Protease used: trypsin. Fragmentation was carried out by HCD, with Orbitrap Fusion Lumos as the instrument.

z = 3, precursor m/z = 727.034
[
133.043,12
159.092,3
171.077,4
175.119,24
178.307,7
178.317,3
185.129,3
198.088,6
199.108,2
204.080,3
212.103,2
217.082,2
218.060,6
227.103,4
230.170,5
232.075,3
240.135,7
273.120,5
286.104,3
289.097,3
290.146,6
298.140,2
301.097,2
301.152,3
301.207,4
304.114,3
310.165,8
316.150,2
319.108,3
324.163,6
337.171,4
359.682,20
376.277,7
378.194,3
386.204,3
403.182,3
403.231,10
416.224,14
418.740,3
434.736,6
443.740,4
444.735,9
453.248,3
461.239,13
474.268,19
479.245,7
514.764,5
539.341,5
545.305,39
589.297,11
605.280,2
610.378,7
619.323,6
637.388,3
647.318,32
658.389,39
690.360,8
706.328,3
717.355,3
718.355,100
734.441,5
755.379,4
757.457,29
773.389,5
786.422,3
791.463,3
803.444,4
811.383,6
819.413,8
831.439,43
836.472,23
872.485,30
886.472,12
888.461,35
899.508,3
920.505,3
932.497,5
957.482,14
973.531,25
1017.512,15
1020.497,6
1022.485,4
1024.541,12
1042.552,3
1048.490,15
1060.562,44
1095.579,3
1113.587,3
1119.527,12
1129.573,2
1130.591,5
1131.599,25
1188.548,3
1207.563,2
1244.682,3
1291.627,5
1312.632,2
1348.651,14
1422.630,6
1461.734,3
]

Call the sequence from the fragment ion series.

The precursor's neutral mass is 2178.080 Da, given m/z 727.034 and charge 3+.

Start at 19.018 (water plus a proton) and follow the y series from the C-terminus:
y1 175.119: +156.101 = R
y2 290.146: +115.027 = D
y3 403.231: +113.085 = L/I
y4 474.268: +71.037 = A
y5 545.305: +71.037 = A
y6 658.389: +113.084 = L/I
y7 757.457: +99.068 = V
y8 872.485: +115.028 = D
y9 973.531: +101.046 = T
y10 1060.562: +87.031 = S
y11 1131.599: +71.037 = A
y12 1291.627: +160.028 = C(+57.02)
y13 1348.651: +57.024 = G
y14 1461.734: +113.083 = L/I
Step from the last y ion to MH+: 717.35 = an unassigned stretch

We read the b series from the N-terminus, starting from a proton (1.007):
b1 301.207: +300.200 = A with the terminal +229.16
b2 461.239: +160.032 = C(+57.02)
b3 647.318: +186.079 = W
b4 718.355: +71.037 = A
b5 831.439: +113.084 = L/I
b6 888.461: +57.022 = G
b7 1048.490: +160.029 = C(+57.02)
b8 1119.527: +71.037 = A
b(n) 1422.630: +303.103 = an unassigned stretch

We match the spectrum to [+229.1629]-AC[+57.0215]WALGC[+57.0215]ASTDVIAAIDR, calculated mass 2178.076 Da. The mass differences alone cannot distinguish L from I.

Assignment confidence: 99%
Explained peaks: 175.12 (y1), 290.15 (y2), 403.23 (y3), 474.27 (y4), 545.31 (y5), 658.39 (y6), 757.46 (y7), 872.49 (y8), 973.53 (y9), 1060.56 (y10), 1131.60 (y11), 1291.63 (y12), 1348.65 (y13), 1461.73 (y14), 301.21 (b1), 461.24 (b2), 647.32 (b3), 718.36 (b4), 831.44 (b5), 888.46 (b6), 1048.49 (b7), 1119.53 (b8), 1422.63 (b11), 273.12 (y2-NH3), 386.20 (y3-NH3), 1042.55 (y10-H2O), 1113.59 (y11-H2O), 1188.55 (b9-H2O), 619.32 (a3), 690.36 (a4), 803.44 (a5), 1020.50 (a7), 185.13 (int(AL)), 204.08 (int(C[+57.0215]A-CO)), 217.08 (int(TD)), 218.06 (int(GC[+57.0215])), 232.08 (int(C[+57.0215]A)), 286.10 (int(STD-H2O)), 289.10 (int(GC[+57.0215]A)), 298.14 (int(TDV-H2O)), 301.10 (int(C[+57.0215]AS-H2O)), 304.11 (int(STD)), 316.15 (int(TDV)), 319.11 (int(C[+57.0215]AS)), 403.18 (int(STDV)), 133.04 (Imm-C(cam)), 159.09 (Imm-W), 230.17 (cleaved tag)
Further peaks fit a co-eluting peptide: [+229.1629]-TPEESLMILVPEAYK[+229.1629], charge 3, m/z 726.74; its peaks: 376.28 (y1), 539.34 (y2), 610.38 (y3), 773.39 (b5), 836.47 (y5), 886.47 (b6), 1017.51 (b7), 1130.59 (b8)